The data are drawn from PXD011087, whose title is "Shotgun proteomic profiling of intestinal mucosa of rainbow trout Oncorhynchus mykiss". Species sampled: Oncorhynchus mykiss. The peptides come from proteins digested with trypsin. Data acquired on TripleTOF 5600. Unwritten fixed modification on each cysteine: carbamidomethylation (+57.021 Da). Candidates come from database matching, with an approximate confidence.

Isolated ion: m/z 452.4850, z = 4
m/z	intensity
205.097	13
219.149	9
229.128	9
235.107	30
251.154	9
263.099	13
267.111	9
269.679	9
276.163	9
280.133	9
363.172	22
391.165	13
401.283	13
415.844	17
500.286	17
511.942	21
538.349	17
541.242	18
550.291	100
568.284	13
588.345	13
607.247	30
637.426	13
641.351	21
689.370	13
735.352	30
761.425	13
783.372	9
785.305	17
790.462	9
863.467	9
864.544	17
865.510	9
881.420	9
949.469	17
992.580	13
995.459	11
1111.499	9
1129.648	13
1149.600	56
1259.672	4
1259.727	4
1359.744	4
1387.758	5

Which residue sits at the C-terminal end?
That is arginine (R).

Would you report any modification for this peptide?
No reportable modification.

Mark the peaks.
251.154 = y(6)^3+ | 269.679 = y(4)^2+ | 391.165 = int. DFQ | 401.283 = y(3) | 511.942 = y(12)^3+ | 538.349 = y(4) | 550.291 = y(13)^3+ | 637.426 = y(5) | 864.544 = y(7) | 1129.648 = y(9)

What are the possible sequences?
SADFQEHQLNVHLLR (0.99)

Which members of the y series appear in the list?
y3, y4, y5, y6, y7, y9, y12 and y13.

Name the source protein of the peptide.
Arachidonate 15-lipoxygenase B-like (LOC110534564, A0A8C7VFT6), residues 357 to 371 (not unique: other genes encoding it, 2).

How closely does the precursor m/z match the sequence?
Taking 452.4866 as the calculated m/z, the error equals -3.5 ppm.